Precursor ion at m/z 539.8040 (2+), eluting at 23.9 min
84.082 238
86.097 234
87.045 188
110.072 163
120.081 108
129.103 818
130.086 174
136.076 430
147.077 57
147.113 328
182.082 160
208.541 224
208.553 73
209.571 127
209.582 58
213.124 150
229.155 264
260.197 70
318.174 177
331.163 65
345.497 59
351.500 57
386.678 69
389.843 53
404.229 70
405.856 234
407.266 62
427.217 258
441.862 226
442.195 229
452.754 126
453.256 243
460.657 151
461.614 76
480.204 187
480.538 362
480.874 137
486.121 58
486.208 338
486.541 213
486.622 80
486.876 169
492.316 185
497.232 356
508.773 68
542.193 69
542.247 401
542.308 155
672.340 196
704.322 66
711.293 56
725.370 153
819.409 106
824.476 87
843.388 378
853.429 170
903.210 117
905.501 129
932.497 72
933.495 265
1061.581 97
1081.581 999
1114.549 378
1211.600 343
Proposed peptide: SRGKQDFLK - 90%
PTMs: none
Chemical formula: C47H79N15O14
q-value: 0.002
Order not shown by the fragments: S1-D6
Fragment annotation: 147.113 (y1+), 260.197 (y2+), 407.266 (y3+), 672.340 (b6+), 819.409 (b7+), 932.497 (b8+), 129.103 (y1-H2O+), 130.086 (y1-NH3+), 84.082 (imm K-NH3), 86.097 (imm L/I), 120.081 (imm F)

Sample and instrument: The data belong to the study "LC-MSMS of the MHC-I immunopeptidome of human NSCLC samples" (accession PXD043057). In terms of species, the sample is from Homo sapiens. Proteolytic digestion was not part of the sample preparation. Acquired on orbitrap.